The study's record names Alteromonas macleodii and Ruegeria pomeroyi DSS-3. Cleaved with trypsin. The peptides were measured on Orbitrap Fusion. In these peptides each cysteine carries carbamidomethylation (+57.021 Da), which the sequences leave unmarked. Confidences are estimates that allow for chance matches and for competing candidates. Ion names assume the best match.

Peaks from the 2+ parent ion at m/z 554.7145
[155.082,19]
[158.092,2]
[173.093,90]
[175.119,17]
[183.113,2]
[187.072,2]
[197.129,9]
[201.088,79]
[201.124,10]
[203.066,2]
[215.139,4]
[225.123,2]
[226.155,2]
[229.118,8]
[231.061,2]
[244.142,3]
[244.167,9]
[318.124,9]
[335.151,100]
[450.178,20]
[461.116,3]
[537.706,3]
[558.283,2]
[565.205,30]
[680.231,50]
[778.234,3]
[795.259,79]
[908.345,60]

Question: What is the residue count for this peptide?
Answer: It has 9 residues.

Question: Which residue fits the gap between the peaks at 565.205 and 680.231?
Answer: Peak-to-peak difference 115.026; matches aspartate (D), residue mass 115.027.

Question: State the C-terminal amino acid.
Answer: It is arginine (R).

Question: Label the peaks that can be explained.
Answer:
- 175.119: y(1) +R
- 335.151: y(2) +C
- 450.178: y(3) +D
- 565.205: y(4) +D
- 680.231: y(5) +D
- 795.259: y(6) +D
- 908.345: y(7) +L
- 201.088: b(2) +AE
- 158.092: y(1)-NH3
- 318.124: y(2)-NH3
- 778.234: y(6)-NH3
- 173.093: a(2)
- 201.124: internal LD-CO
- 203.066: internal DD-CO
- 229.118: internal LD
- 231.061: internal DD
- 461.116: internal DDDD

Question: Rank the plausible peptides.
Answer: AELDDDDCR
Assignment confidence: 0.99
Competing matches: none in contention

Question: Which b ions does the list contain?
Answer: b2.